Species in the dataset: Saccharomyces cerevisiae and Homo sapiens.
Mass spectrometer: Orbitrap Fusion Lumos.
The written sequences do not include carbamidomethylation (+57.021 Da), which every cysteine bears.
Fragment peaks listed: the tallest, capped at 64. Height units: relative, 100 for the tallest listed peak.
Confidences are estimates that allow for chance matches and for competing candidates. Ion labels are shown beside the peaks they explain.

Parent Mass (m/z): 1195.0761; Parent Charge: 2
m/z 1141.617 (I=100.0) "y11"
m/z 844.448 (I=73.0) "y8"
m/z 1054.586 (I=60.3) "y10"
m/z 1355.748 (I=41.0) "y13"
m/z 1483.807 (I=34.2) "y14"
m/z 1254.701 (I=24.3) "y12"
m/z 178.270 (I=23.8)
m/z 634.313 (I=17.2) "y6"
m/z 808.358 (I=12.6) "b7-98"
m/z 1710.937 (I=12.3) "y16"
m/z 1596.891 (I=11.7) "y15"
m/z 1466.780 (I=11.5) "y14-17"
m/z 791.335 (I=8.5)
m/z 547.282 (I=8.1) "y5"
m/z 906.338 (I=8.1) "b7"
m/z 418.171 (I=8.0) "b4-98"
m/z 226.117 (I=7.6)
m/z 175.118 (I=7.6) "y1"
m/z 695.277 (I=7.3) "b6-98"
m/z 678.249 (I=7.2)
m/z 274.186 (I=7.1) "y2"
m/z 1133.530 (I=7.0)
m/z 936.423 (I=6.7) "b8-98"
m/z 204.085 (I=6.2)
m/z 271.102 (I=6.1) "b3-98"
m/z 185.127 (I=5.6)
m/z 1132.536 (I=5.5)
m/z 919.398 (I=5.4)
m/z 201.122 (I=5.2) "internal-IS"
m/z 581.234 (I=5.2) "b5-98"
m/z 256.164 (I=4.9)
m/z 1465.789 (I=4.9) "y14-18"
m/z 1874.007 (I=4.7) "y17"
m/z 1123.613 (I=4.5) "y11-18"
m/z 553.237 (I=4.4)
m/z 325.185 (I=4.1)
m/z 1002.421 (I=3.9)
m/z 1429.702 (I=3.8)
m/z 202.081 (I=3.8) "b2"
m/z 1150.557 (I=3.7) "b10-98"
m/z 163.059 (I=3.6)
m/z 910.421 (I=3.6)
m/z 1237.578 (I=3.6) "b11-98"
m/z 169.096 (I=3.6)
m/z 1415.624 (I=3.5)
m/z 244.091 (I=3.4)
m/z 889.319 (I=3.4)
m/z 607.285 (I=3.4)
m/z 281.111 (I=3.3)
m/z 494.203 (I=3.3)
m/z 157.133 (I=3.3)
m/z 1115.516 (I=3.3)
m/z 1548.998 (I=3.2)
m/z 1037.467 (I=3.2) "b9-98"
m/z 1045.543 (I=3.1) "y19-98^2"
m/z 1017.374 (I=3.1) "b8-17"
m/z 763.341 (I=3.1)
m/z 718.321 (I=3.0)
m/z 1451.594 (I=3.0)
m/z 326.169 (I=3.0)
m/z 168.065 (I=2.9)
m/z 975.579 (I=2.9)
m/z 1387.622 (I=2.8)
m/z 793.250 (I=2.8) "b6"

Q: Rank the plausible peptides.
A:
1) SNS[Phospho]FYNLQTISPIPISGSEVR, 0.90
2) S[Phospho]NSFYNLQTISPIPISGSEVR, 0.05
These differ only in where the modification sits.

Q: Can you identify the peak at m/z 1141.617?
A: Peak at m/z 1141.617, assigned y11: the last 11 residues (SPIPISGSEVR), charge 1+.